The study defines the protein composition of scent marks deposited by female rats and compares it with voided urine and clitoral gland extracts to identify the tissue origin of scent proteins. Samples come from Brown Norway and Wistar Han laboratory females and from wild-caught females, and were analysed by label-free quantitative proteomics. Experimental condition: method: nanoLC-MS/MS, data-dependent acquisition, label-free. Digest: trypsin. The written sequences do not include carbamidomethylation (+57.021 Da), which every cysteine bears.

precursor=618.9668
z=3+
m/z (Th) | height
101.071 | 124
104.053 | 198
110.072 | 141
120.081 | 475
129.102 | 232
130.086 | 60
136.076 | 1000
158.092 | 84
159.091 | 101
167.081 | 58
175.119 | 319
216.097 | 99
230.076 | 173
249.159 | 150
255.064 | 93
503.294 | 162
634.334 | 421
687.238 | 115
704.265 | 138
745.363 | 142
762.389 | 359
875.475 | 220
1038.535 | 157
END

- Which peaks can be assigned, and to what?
  175.119 [y1]; 503.294 [y4]; 634.334 [y5]; 762.389 [y6]; 875.475 [y7]; 1038.535 [y8]; 230.076 [b2]; 704.265 [b6]; 158.092 [y1-17]; 745.363 [y6-17]; 687.238 [b6-17]; 216.097 [internal NT]; 101.071 [imm(Q)]; 104.053 [imm(M)]; 136.076 [imm(Y)]

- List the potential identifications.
  DNTQNMLYLQMNTLR (99%)

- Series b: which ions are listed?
  b2 and b6.